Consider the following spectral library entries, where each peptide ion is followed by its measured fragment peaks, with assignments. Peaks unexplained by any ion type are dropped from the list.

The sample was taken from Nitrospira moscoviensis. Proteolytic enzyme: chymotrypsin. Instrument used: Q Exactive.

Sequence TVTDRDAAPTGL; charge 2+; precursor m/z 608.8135
m/z=173.129, I=100 a2
m/z=86.097, I=95 imm L/I
m/z=830.401, I=71 b8
m/z=387.225, I=41 y4
m/z=802.407, I=40 a8
m/z=199.108, I=36 internal-PT
m/z=132.102, I=35 y1
m/z=171.113, I=34 y2-H2O
m/z=189.124, I=30 y2
m/z=1016.502, I=29 y10
m/z=201.124, I=26 b2
m/z=759.367, I=16 b7
m/z=256.130, I=14 internal-PTG
m/z=290.172, I=12 y3
m/z=238.119, I=11 internal-PTG-H2O
m/z=688.326, I=11 b6
m/z=181.098, I=11 internal-PT-H2O
m/z=159.077, I=9 internal-TG
m/z=369.212, I=7 y4-H2O
m/z=414.211, I=5 internal-RDAA
m/z=169.098, I=5 internal-AP
m/z=458.261, I=5 y5
m/z=141.103, I=5 internal-AP-CO
Match confidence: 0.99

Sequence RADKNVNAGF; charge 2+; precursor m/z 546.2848
m/z=120.081, I=100 imm F
m/z=84.082, I=76 imm K-NH3
m/z=166.087, I=64 y1
m/z=223.108, I=28 y2
m/z=87.056, I=25 imm N
m/z=343.173, I=18 b3
m/z=88.040, I=15 imm D
m/z=585.311, I=13 b5
m/z=391.204, I=11 b7-NH3++
m/z=471.268, I=11 b4
m/z=112.088, I=10 imm R-NH3
m/z=426.721, I=8 b8-NH3++
m/z=342.694, I=8 b6++
m/z=284.155, I=8 b5-H2O++
m/z=798.416, I=7 b7
Match confidence: 0.99

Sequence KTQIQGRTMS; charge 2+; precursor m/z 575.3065
m/z=84.082, I=100 imm K-NH3
m/z=1021.513, I=25 y9
m/z=792.404, I=21 y7
m/z=679.322, I=21 y6
m/z=920.465, I=18 y8
m/z=551.263, I=12 y5
m/z=212.139, I=10 b2-H2O
m/z=101.108, I=9 a1
m/z=903.434, I=8 y8-NH3
m/z=101.072, I=8 imm Q
m/z=230.151, I=6 b2
m/z=84.045, I=5 imm Q-NH3
m/z=104.054, I=5 imm M
m/z=86.097, I=4 imm L/I
m/z=662.294, I=4 y6-NH3
m/z=341.182, I=4 b3-NH3
m/z=566.797, I=3 prec-NH3++
m/z=343.197, I=2 internal-TQI
m/z=106.050, I=2 y1
Match confidence: 0.99